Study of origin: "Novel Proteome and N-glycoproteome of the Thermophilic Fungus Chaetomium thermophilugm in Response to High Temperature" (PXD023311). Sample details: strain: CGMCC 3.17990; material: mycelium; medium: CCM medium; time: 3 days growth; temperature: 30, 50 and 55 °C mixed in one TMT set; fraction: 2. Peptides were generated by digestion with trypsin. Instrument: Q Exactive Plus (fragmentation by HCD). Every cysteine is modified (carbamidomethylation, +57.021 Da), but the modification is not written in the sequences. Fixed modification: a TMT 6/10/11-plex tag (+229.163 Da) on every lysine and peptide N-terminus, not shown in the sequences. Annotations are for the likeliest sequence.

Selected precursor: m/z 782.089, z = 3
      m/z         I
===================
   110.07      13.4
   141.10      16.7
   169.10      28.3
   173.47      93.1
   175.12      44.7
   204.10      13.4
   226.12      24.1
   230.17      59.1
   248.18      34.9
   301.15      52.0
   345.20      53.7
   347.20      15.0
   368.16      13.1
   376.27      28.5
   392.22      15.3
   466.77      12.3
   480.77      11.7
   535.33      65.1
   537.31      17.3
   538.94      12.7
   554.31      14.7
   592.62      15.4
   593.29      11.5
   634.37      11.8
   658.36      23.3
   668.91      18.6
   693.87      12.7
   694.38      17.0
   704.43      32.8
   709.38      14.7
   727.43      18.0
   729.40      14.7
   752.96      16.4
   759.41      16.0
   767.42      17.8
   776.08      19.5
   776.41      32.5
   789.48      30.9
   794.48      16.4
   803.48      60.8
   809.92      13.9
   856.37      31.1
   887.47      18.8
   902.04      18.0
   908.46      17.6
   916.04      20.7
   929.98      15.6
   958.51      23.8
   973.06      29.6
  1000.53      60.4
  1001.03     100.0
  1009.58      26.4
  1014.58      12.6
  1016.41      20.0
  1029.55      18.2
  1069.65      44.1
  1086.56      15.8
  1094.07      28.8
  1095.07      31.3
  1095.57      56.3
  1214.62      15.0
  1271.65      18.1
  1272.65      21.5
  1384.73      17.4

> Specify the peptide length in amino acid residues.
It contains 21 residues.

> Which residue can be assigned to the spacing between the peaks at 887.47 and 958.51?
The gap comes to 71.04. The residue that fits is alanine (A), residue mass 71.04.

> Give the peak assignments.
110.07 = imm(H), 175.12 = y1, 230.17 = tag ion, 301.15 = internal AQT, 345.20 = b1, 480.77 = b7++, 537.31 = b8++, 658.36 = y6, 693.87 = b12++, 694.38 = b12++ iso1, 709.38 = b5-NH3, 729.40 = b13++, 759.41 = y7, 776.08 = p-H2O+++, 776.41 = p-NH3+++, 809.92 = y16++, 887.47 = y8, 958.51 = y9, 1000.53 = y20++, 1001.03 = y20++ iso1, 1029.55 = y10, 1214.62 = y12, 1271.65 = y13, 1272.65 = y13 iso1, 1384.73 = y14

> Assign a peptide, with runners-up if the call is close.
N[Deamidated]GRPAPHLGGQAAQTGNLAQR (prob. 99%)

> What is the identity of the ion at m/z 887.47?
Peak m/z 887.47 -> y8: the last 8 residues (QTGNLAQR), charge 1+.

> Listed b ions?
b1, b7, b8, b12 and b13.

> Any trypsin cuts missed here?
There are none.

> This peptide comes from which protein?
LsmAD domain-containing protein (CTHT_0015730, G0S224, Chaetomium thermophilum), residues 658 to 678.